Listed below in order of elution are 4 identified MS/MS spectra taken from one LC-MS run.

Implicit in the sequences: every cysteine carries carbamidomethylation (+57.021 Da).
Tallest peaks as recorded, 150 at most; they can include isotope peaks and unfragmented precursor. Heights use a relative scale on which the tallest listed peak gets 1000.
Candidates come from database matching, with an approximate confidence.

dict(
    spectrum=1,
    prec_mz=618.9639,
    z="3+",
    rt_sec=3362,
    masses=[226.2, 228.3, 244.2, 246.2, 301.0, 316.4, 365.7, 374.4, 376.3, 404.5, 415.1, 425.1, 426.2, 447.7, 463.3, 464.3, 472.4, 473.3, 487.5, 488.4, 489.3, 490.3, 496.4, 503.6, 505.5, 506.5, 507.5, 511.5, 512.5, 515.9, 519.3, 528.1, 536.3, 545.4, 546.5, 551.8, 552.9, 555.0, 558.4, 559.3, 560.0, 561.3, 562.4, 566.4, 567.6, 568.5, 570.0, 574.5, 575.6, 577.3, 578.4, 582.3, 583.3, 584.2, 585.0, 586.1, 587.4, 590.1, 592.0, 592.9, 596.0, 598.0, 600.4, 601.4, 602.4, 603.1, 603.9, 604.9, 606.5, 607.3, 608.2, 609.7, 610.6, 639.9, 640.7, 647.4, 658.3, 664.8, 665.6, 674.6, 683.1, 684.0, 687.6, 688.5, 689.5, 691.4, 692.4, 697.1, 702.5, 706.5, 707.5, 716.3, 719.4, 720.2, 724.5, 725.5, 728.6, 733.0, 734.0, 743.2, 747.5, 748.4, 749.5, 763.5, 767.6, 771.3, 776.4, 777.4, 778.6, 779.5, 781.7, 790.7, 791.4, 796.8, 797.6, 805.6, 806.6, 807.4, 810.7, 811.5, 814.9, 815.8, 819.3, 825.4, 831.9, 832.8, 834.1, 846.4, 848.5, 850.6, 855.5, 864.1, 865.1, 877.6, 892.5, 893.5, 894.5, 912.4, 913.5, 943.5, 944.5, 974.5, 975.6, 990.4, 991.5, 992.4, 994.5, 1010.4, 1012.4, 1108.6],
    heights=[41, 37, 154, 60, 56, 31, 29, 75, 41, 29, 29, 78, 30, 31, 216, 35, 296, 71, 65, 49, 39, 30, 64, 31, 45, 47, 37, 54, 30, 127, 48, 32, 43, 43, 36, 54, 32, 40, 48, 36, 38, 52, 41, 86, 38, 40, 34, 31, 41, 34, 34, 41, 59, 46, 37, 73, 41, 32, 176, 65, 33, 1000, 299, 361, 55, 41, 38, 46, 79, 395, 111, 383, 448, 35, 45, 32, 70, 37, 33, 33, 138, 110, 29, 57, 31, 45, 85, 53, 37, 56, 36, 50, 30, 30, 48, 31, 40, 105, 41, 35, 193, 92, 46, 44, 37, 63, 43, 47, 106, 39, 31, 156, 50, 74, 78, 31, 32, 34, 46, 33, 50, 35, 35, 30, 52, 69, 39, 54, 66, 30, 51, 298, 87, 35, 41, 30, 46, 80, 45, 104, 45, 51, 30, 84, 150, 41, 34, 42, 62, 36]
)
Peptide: KM[Oxidation]DVSFTSPVFHSSNR
Estimated probability: 0.99
Explained intensity: 22%
Cleavages seen: 11 of 15
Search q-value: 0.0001
Labelled peaks: y_5 = 600.4, y_15^2 = 864.1, y_8^2 = 472.4, y_4 = 463.3, y_6 = 747.5, y_14^2 = 790.7, b_9-H2O = 991.5, y_9^2 = 515.9, y_13^2 = 733.0, y_8 = 943.5, y_6 iso1 = 748.4, y_10^2 = 566.4, b_8 = 912.4, b_8 iso1 = 913.5, y_8 iso1 = 944.5, y_3 = 376.3, b_9-H2O iso1 = 992.4, b_10 = 1108.6, y_4 iso1 = 464.3, b_5 = 577.3, b_7 = 825.4

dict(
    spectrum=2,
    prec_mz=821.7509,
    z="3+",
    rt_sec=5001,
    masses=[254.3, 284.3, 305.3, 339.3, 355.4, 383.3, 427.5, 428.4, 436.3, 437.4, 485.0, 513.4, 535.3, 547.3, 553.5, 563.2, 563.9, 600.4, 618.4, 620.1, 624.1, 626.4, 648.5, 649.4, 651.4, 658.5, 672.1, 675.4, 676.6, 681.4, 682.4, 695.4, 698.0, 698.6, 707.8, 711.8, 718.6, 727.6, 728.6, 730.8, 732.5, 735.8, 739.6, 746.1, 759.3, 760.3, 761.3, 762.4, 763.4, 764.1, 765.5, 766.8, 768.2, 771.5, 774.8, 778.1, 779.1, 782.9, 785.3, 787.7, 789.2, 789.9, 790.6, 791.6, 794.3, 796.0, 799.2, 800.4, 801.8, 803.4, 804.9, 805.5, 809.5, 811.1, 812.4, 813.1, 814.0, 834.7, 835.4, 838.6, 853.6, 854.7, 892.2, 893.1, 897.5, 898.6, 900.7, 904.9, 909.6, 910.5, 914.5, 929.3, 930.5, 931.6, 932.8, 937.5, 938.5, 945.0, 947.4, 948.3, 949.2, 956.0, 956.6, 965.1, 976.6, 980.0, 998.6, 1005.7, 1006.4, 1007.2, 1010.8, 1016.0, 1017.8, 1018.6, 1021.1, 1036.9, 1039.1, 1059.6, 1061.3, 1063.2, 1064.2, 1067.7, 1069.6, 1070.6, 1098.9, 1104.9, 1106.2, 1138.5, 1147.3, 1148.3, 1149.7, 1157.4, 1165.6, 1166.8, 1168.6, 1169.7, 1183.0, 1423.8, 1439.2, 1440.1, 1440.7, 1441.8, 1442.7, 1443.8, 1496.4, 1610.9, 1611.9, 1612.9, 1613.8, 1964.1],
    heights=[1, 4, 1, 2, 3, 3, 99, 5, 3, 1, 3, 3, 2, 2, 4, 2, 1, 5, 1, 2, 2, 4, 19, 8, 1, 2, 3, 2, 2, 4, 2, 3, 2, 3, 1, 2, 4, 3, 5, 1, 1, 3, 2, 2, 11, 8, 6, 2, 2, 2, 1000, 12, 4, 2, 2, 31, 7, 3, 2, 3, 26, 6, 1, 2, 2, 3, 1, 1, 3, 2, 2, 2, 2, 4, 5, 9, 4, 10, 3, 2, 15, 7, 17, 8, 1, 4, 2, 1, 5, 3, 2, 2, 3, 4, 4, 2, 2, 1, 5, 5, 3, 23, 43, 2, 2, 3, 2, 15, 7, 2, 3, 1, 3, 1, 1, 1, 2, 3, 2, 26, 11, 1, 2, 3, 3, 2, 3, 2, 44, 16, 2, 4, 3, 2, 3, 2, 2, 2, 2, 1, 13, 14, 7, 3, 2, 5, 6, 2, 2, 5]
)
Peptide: VAPADVQDICVGNVGDPRPAVSAR
Estimated probability: 0.90
Explained intensity: 69%
Cleavages seen: 6 of 23
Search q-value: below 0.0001
Labelled peaks: y_22^3 = 765.5, y_8^2 = 427.5, y_22^2 = 1147.3, y_15^2 = 778.1, y_23^3 = 789.2, y_20^2 = 1063.2, y_18^2 = 956.0

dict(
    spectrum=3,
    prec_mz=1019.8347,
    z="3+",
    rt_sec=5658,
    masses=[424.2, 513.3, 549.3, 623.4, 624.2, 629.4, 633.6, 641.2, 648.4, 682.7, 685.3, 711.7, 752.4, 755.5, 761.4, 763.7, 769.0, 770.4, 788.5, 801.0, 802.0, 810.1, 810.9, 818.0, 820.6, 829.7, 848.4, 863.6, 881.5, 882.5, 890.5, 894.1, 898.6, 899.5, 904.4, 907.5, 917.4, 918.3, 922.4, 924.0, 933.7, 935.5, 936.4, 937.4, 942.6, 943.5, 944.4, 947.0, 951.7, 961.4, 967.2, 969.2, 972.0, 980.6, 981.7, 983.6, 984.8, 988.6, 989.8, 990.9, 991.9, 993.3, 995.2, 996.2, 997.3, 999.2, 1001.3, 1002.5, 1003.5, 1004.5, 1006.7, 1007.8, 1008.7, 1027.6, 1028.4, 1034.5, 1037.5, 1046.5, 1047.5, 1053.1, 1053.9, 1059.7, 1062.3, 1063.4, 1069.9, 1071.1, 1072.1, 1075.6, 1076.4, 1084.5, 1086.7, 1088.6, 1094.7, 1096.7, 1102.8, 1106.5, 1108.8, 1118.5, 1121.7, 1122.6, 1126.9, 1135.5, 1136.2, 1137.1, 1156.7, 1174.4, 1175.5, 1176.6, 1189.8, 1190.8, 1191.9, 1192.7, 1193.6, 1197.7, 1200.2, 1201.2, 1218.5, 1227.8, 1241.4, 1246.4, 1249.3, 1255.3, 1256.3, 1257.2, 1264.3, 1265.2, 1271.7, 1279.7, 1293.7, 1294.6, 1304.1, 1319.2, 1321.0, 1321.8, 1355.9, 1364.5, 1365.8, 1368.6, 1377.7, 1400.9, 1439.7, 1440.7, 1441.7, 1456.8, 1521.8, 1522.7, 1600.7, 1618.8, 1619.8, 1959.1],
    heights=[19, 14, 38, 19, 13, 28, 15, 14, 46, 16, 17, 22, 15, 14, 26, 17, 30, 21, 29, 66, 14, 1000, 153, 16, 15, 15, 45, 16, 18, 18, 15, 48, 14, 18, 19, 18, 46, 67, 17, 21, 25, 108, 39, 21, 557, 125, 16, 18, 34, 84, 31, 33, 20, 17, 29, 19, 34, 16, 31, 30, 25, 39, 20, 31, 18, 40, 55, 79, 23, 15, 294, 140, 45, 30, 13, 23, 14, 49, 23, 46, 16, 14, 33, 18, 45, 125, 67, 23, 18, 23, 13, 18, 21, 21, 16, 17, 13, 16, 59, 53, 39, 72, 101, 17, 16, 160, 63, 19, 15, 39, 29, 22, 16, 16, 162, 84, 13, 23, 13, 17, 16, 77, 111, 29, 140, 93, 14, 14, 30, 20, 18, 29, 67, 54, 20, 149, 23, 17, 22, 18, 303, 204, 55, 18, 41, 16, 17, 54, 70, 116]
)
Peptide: ASTASLQEEEKPPAPPMTASVSSIVDEGTK
Estimated probability: 0.99
Explained intensity: 52%
Cleavages seen: 17 of 29
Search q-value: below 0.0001
Labelled peaks: y_16^2 = 810.1, y_19^2 = 942.6, b_14 = 1439.7, y_20^2 = 1006.7, b_14 iso1 = 1440.7, y_23^2 = 1200.2, b_11 = 1174.4, y_26^2 = 1364.5, y_24^2 = 1264.3, y_21^2 = 1071.1, y_9 = 935.5, y_28-H2O^3 = 961.4, y_22^2 = 1135.5, y_11 = 1121.7, y_16 = 1618.8, y_11 iso1 = 1122.6, b_10 = 1046.5, y_18^2 = 894.1, y_6 = 648.4, y_8 = 848.4, y_15 = 1521.8, y_9 iso1 = 936.4, y_5 = 549.3, b_19^2 = 969.2, b_15^2 = 769.0, y_13 = 1293.7, b_8 = 788.5, b_10 iso1 = 1047.5, y_10 = 1034.5, b_8-H2O = 770.4, y_13 iso1 = 1294.6, y_15 iso1 = 1522.7

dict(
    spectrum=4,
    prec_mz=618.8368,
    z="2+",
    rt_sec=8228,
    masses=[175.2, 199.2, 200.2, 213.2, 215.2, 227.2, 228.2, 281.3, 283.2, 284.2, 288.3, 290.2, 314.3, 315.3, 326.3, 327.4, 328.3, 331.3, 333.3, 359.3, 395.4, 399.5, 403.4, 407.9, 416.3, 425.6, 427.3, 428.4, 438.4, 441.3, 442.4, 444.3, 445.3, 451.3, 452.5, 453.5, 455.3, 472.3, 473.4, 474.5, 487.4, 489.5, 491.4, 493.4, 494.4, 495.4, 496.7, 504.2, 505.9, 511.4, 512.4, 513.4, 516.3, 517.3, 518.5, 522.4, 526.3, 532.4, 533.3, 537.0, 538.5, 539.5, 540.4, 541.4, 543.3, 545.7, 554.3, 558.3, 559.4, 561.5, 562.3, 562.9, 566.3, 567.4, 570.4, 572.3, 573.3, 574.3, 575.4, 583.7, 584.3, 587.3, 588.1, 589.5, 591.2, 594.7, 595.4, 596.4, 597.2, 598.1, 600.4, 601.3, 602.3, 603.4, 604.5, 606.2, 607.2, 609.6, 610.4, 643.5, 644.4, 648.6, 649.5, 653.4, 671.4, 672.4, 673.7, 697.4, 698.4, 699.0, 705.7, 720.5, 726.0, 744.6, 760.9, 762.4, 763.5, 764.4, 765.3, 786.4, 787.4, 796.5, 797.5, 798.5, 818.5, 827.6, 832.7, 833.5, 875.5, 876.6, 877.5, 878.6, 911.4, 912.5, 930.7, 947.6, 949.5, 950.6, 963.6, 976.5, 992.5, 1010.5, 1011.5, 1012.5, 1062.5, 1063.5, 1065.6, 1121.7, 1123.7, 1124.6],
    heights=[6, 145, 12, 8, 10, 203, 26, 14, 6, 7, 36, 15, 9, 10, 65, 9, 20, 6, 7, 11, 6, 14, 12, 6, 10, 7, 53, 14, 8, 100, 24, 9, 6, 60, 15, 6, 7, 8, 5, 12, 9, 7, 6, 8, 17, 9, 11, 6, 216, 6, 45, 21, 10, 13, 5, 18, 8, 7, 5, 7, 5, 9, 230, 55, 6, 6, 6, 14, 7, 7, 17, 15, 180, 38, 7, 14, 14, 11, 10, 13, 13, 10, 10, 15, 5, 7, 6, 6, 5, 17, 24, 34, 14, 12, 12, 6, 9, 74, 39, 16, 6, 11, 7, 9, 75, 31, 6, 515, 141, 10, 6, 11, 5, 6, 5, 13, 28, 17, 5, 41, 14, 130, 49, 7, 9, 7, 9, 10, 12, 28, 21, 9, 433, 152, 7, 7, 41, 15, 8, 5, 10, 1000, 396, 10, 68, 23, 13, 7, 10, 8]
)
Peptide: LIVDVMDYIR
Estimated probability: 0.99
Explained intensity: 77%
Cleavages seen: 8 of 9
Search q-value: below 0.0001
Labelled peaks: y_8 = 1010.5, y_5 = 697.4, y_7 = 911.4, y_8 iso1 = 1011.5, b_5 = 540.4, y_8^2 = 505.9, b_2 = 227.2, y_4 = 566.3, y_7 iso1 = 912.5, a_2 = 199.2, y_5 iso1 = 698.4, y_6 = 796.5, b_4 = 441.3, b_6 = 671.4, b_9 = 1062.5, b_3 = 326.3, y_3 = 451.3, b_5 iso1 = 541.4, y_6 iso1 = 797.5, a_5 = 512.4, b_8 = 949.5, b_7 = 786.4, y_4 iso1 = 567.4, y_2 = 288.3, b_6 iso1 = 672.4, b_4 iso1 = 442.4, b_9 iso1 = 1063.5, b_8 iso1 = 950.6, y_3 iso1 = 452.5, b_7 iso1 = 787.4

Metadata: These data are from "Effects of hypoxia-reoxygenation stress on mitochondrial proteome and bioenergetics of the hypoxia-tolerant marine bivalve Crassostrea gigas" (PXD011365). The sample material stems from Magallana gigas. Experimental condition: material: gill mitochondria; extract: phosphoprotein-enriched mitochondrial proteins. Proteins were cut into peptides with trypsin. MS2 fragmentation method: CID. Low-resolution MS/MS; allow 0.5 m/z on fragment masses.